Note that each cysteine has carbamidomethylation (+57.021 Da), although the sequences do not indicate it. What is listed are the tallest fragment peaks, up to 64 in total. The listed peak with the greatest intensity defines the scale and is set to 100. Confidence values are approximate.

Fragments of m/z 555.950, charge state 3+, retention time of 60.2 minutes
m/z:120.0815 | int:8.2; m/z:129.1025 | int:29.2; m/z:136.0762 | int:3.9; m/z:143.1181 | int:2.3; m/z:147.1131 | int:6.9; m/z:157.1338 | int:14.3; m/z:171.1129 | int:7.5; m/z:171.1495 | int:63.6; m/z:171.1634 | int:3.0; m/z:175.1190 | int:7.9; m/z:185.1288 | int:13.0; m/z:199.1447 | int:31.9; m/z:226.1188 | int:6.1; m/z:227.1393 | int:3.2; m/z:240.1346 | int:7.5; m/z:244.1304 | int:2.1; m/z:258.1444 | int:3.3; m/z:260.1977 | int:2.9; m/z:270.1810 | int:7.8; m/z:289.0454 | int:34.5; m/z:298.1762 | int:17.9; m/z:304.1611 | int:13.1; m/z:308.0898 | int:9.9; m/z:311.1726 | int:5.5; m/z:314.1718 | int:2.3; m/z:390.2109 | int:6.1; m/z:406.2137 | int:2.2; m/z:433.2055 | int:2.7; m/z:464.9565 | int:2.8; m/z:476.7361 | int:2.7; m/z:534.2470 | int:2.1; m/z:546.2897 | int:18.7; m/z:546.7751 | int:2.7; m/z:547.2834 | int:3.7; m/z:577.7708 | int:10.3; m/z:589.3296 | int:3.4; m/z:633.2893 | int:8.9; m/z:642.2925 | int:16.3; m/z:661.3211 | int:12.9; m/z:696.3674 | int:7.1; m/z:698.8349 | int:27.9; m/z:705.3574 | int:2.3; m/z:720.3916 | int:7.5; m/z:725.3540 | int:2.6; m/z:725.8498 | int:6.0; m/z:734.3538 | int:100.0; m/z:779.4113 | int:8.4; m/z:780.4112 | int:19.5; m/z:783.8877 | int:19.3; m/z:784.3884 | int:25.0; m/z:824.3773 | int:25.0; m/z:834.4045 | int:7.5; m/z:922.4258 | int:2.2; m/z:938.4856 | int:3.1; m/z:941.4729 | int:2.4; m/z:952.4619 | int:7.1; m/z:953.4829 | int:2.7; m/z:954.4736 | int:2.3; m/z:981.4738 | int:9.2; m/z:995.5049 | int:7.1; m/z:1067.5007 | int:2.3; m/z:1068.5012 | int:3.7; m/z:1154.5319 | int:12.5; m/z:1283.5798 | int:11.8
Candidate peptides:
1. VVALESDKYDLEER (0.99)
Modifications: none; Calculated mass: 1664.8257 Da; Explained intensity: 64%; Stretches of unproven order: none
Labelled peaks:
m/z:120.0815 | int:8.2 | label:none; m/z:129.1025 | int:29.2 | label:none; m/z:136.0762 | int:3.9 | label:imm(Y); m/z:143.1181 | int:2.3 | label:int(VA-CO); m/z:147.1131 | int:6.9 | label:none; m/z:157.1338 | int:14.3 | label:int(AL-CO); m/z:171.1129 | int:7.5 | label:int(VA); m/z:171.1495 | int:63.6 | label:a2; m/z:171.1634 | int:3.0 | label:none; m/z:175.1190 | int:7.9 | label:y1; m/z:185.1288 | int:13.0 | label:int(AL); m/z:199.1447 | int:31.9 | label:b2; m/z:226.1188 | int:6.1 | label:none; m/z:227.1393 | int:3.2 | label:none; m/z:240.1346 | int:7.5 | label:none; m/z:244.1304 | int:2.1 | label:int(DK); m/z:258.1444 | int:3.3 | label:none; m/z:260.1977 | int:2.9 | label:none; m/z:270.1810 | int:7.8 | label:b3; m/z:289.0454 | int:34.5 | label:none; m/z:298.1762 | int:17.9 | label:none; m/z:304.1611 | int:13.1 | label:y2; m/z:308.0898 | int:9.9 | label:none; m/z:311.1726 | int:5.5 | label:none; m/z:314.1718 | int:2.3 | label:int(ALE); m/z:390.2109 | int:6.1 | label:none; m/z:406.2137 | int:2.2 | label:none; m/z:433.2055 | int:2.7 | label:y3; m/z:464.9565 | int:2.8 | label:none; m/z:476.7361 | int:2.7 | label:y7²⁺; m/z:534.2470 | int:2.1 | label:none; m/z:546.2897 | int:18.7 | label:y4; m/z:546.7751 | int:2.7 | label:none; m/z:547.2834 | int:3.7 | label:none; m/z:577.7708 | int:10.3 | label:y9²⁺; m/z:589.3296 | int:3.4 | label:none; m/z:633.2893 | int:8.9 | label:y10-H2O²⁺; m/z:642.2925 | int:16.3 | label:y10²⁺; m/z:661.3211 | int:12.9 | label:y5; m/z:696.3674 | int:7.1 | label:none; m/z:698.8349 | int:27.9 | label:y11²⁺; m/z:705.3574 | int:2.3 | label:none; m/z:720.3916 | int:7.5 | label:none; m/z:725.3540 | int:2.6 | label:y12-H2O²⁺; m/z:725.8498 | int:6.0 | label:none; m/z:734.3538 | int:100.0 | label:y12²⁺; m/z:779.4113 | int:8.4 | label:none; m/z:780.4112 | int:19.5 | label:none; m/z:783.8877 | int:19.3 | label:y13²⁺; m/z:784.3884 | int:25.0 | label:y13²⁺ M+1; m/z:824.3773 | int:25.0 | label:y6; m/z:834.4045 | int:7.5 | label:none; m/z:922.4258 | int:2.2 | label:none; m/z:938.4856 | int:3.1 | label:none; m/z:941.4729 | int:2.4 | label:none; m/z:952.4619 | int:7.1 | label:none; m/z:953.4829 | int:2.7 | label:none; m/z:954.4736 | int:2.3 | label:none; m/z:981.4738 | int:9.2 | label:none; m/z:995.5049 | int:7.1 | label:none; m/z:1067.5007 | int:2.3 | label:y8; m/z:1068.5012 | int:3.7 | label:none; m/z:1154.5319 | int:12.5 | label:y9; m/z:1283.5798 | int:11.8 | label:y10

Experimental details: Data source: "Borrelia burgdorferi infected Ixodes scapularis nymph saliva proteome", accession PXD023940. The sample: organism: Ixodes scapularis; material: saliva. Enzyme: trypsin. The data come from Q Exactive.